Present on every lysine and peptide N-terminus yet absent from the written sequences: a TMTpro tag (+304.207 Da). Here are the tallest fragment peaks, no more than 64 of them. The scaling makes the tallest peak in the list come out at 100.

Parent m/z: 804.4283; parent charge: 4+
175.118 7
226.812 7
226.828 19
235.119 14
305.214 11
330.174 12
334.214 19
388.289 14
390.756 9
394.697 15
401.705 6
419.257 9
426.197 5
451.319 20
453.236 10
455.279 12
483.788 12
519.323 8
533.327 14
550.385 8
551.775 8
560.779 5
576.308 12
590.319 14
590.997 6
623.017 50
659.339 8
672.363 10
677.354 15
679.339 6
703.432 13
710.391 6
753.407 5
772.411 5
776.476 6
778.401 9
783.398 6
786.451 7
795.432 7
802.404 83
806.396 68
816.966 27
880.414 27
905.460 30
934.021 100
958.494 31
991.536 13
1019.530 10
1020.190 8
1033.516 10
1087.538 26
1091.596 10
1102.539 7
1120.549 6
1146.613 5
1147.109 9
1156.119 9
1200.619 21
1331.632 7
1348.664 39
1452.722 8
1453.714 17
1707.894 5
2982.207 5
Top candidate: NNGSEVQSLDPHKIEGVPESNISR
Confidence: very strong
PTMs: only the fixed ones | Theoretical neutral mass: 3213.6875 Da | Precursor mass error: -1.1 ppm | Bond coverage: 16 of 23
Marked peaks:
175.118 7 y1
226.812 7 none
226.828 19 none
235.119 14 internal PH
305.214 11 cleaved tag
330.174 12 none
334.214 19 none
388.289 14 none
390.756 9 none
394.697 15 none
401.705 6 y7 2+
419.257 9 b1
426.197 5 none
451.319 20 none
453.236 10 none
455.279 12 none
483.788 12 none
519.323 8 none
533.327 14 none
550.385 8 none
551.775 8 none
560.779 5 none
576.308 12 y5
590.319 14 b3
590.997 6 none
623.017 50 y14 3+
659.339 8 b4-H2O
672.363 10 b13 3+
677.354 15 b4
679.339 6 none
703.432 13 none
710.391 6 none
753.407 5 none
772.411 5 none
776.476 6 none
778.401 9 a5
783.398 6 none
786.451 7 none
795.432 7 none
802.404 83 y7
806.396 68 b5
816.966 27 y12 2+
880.414 27 none
905.460 30 b6
934.021 100 y14 2+
958.494 31 y9
991.536 13 y15 2+
1019.530 10 none
1020.190 8 none
1033.516 10 b7
1087.538 26 y10
1091.596 10 y17 2+
1102.539 7 b8-H2O
1120.549 6 b8
1146.613 5 y18-H2O 2+
1147.109 9 y18-NH3 2+
1156.119 9 none
1200.619 21 y11
1331.632 7 b10-NH3
1348.664 39 b10
1452.722 8 none
1453.714 17 none
1707.894 5 none
2982.207 5 none

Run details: Proteins were subjected to digestion with trypsin. Instrument: Orbitrap Fusion Lumos.